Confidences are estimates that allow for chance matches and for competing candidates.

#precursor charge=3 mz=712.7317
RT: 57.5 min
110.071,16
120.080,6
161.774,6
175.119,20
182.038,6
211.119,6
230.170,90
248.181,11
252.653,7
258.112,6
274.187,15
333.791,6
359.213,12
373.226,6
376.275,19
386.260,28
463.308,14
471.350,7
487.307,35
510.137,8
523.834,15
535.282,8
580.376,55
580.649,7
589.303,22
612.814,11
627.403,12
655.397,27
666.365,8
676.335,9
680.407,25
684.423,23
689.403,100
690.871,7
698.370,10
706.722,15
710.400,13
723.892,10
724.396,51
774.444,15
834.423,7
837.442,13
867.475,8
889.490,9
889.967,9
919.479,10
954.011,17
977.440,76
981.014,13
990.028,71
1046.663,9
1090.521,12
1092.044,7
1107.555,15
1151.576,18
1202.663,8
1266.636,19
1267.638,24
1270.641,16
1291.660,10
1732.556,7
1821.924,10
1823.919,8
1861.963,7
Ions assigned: intact tag (230.17), b1+ (359.21), y1+ (376.28), y2+ (463.31), y5++ (523.83), y6++ (580.38), b3+ (589.30), b4+ (676.34), y4+ (689.40), precursor-H2O+++ (706.72), b8++ (724.40), y9++ (774.44), b10++ (837.44), y11++ (889.49), b6+ (977.44), y5+ (1046.66), b7+ (1090.52)
Rank 1: [TMT6plex]-ETESWDIK[TMT6plex]PESK[TMT6plex]
Reliability: 99%
Modified residues: a TMT 6/10/11-plex tag on the N-terminus, a TMT 6/10/11-plex tag on K8 and a TMT 6/10/11-plex tag on K12; Theoretical neutral mass: 2135.1719 Da; Matched intensity: 46%; Cleavages seen: 8 of 11; Protein: Aspartyl aminopeptidase (DNPEP, A0ABI7XXC0)

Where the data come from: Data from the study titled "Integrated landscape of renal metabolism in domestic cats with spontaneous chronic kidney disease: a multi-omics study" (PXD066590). Origin (species): Felis catus. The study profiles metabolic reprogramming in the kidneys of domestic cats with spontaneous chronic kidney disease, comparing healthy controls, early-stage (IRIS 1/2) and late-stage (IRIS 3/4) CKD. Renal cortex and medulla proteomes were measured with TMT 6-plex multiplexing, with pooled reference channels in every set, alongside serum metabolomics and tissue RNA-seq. Conditions of this sample: material: kidney medulla. Proteins were subjected to digestion with trypsin. MS instrument: Orbitrap Fusion Lumos.